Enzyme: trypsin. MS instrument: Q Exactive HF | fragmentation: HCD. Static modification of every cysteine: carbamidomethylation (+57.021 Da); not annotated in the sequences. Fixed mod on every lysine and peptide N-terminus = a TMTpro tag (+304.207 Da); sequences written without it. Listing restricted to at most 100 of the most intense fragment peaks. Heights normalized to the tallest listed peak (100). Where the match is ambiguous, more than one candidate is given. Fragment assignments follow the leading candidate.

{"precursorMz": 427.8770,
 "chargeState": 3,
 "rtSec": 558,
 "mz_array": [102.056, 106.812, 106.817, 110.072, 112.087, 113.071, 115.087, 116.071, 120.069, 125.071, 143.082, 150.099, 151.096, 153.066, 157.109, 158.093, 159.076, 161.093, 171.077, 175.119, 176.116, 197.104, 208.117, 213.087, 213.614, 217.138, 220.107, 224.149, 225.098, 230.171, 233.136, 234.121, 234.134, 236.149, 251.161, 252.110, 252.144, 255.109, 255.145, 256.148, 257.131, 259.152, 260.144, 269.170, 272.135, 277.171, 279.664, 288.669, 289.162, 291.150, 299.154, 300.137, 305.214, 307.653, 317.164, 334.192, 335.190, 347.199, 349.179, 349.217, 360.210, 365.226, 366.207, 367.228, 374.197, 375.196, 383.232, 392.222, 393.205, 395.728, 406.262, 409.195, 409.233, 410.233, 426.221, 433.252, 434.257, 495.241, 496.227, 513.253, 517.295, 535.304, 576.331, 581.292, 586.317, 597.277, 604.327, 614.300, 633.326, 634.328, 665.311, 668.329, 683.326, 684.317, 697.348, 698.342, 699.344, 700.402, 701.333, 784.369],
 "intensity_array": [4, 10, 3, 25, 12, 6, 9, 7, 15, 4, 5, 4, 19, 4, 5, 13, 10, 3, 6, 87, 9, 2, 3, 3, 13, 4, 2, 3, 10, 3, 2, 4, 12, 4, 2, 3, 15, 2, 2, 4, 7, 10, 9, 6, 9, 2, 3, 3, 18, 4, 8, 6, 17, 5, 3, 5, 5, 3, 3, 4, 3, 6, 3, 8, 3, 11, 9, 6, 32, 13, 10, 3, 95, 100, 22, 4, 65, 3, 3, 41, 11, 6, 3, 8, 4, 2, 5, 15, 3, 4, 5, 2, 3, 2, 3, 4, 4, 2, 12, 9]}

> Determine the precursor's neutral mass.
Multiplying (m/z − 1.00728) by 3 gives a neutral mass of 1280.609 Da.

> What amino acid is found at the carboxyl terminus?
Arginine, R.

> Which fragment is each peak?
y(1) = 175.119, y(2) = 289.162, y(3) = 426.221, y(3)^2 = 213.614, y(4) = 513.253, y(4)^2 = 257.131, y(5) = 614.300, y(5)^2 = 307.653, y(6) = 701.333, b(1) = 434.257, b(2) = 581.292, b(3) = 668.329, y(1)-H2O = 157.109, y(1)-NH3 = 158.093, y(2)-NH3 = 272.135, y(3)-NH3 = 409.195, y(4)-H2O = 495.241, y(4)-NH3 = 496.227, y(5)-NH3 = 597.277, y(6)-H2O = 683.326, y(7)-CH4SO = 784.369, b(2)-CH4SO = 517.295, b(3)-CH4SO = 604.327, a(1) = 406.262, imm(E) = 102.056, imm(H) = 110.072, imm(R-NH3) = 112.087, cleaved tag = 305.214

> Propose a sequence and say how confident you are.
EM[+15.9949]STSHNR 99%

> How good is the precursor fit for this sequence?
That is an error of -0.9 ppm, since the calculated m/z is 427.8774.